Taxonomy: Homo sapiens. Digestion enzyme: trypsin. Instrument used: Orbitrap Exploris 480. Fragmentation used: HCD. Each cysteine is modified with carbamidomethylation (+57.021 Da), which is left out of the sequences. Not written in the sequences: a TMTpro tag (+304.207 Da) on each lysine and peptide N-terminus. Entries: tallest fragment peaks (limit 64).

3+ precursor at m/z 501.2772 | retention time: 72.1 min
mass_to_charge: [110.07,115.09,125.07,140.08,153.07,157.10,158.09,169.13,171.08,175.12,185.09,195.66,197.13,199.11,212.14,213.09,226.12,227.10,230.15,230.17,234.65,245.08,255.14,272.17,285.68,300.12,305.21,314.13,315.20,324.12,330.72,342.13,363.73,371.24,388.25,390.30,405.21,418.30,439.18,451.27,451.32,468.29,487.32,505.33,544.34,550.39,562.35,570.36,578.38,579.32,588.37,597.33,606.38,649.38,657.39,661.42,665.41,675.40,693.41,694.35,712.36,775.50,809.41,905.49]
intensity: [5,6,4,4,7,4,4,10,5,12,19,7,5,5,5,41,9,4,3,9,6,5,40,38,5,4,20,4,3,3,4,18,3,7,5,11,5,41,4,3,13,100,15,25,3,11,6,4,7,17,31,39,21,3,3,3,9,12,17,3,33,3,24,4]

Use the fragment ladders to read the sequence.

Precursor at m/z 501.2772 and 3+, hence neutral mass 1500.810 Da.

y ladder, starting at 19.018 for water plus a proton, read from the C-terminus:
y1 175.12: +156.10 = R
y2 272.17: +97.05 = P
y3 371.24: +99.07 = V
y4 468.29: +97.05 = P
y5 597.33: +129.04 = E
y6 712.36: +115.03 = D
y7 809.41: +97.05 = P
What is left from the last y ion to MH+: 692.41 = a stretch that the mass alone does not identify

From a start of one proton (1.007), the b ions read from the N-terminal end:
b1 418.30: +417.29 = L/I with the terminal +304.21
b2 505.33: +87.03 = S
b3 606.38: +101.05 = T
b4 693.41: +87.03 = S
b6 905.49: +212.08 = a gap (could be D + P, in either order)

The peptide matched here is LSTSPDEPVPR; its mass is calculated as 1500.811 Da. These steps cannot tell L from I.

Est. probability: 99%
Fragment ions: y4 = 468.29 | b1 = 418.30 | internal PD = 213.09 | y2-NH3 = 255.14 | y5 = 597.33 | y2 = 272.17 | y6 = 712.36 | b3-H2O = 588.37 | b2 = 505.33 | y7 = 809.41 | b3 = 606.38 | cleaved tag = 305.21 | internal SP = 185.09 | internal PDE = 342.13 | b4 = 693.41 | y5-H2O = 579.32 | b2-H2O = 487.32 | y1 = 175.12 | b4-H2O = 675.40 | a1 = 390.30 | internal PV-CO = 169.13 | a4 = 665.41 | y3 = 371.24 | a3 = 578.38 | y4++ = 234.65 | y7++ = 405.21 | internal PV = 197.13 | internal EP-CO = 199.11 | internal DE = 245.08 | internal EP = 227.10 | internal SPD = 300.12 | internal PDEP = 439.18 | internal SP-CO = 157.10 | b6 = 905.49 | y1-NH3 = 158.09 | y6-H2O = 694.35 | y4-NH3 = 451.27 | internal PDE-H2O = 324.12